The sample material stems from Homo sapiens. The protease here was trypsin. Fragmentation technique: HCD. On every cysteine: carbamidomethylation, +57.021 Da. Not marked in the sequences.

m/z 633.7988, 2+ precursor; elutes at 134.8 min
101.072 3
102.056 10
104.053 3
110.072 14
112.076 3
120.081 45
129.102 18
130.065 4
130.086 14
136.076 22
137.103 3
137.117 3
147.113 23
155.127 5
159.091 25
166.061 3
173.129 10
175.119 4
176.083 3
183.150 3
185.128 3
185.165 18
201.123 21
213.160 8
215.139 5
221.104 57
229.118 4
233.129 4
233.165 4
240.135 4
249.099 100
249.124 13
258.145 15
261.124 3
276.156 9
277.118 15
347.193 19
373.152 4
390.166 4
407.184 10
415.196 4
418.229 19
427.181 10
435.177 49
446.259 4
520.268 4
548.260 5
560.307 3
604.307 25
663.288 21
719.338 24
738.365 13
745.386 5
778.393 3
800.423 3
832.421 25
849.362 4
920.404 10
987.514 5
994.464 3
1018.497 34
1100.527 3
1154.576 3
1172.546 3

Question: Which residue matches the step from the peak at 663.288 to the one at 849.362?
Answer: Taking the difference yields 186.074, in agreement with tryptophan (W), residue mass 186.079.

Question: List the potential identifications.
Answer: (pyro)-QHWLDWAAEK - very high, 99%

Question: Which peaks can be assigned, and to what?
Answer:
mz,ion
147.113,y1
276.156,y2
347.193,y3
418.229,y4
604.307,y5
719.338,y6
832.421,y7
1018.497,y8
249.099,b2
435.177,b3
548.260,b4
663.288,b5
849.362,b6
920.404,b7
129.102,y1-H2O
130.086,y1-NH3
258.145,y2-H2O
221.104,a2
407.184,a3
520.268,a4
201.123,int LD-CO
229.118,int LD
373.152,int DWA
415.196,int WLD
101.072,immonium Q
102.056,immonium E
110.072,immonium H
159.091,immonium W

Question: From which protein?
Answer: Solute carrier family 15 member 2 (SLC15A2, Q16348), residues 278 to 287.

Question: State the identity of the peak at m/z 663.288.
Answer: Ion b5 is the peak at m/z 663.288: the first 5 residues (QHWLD), charge 1+.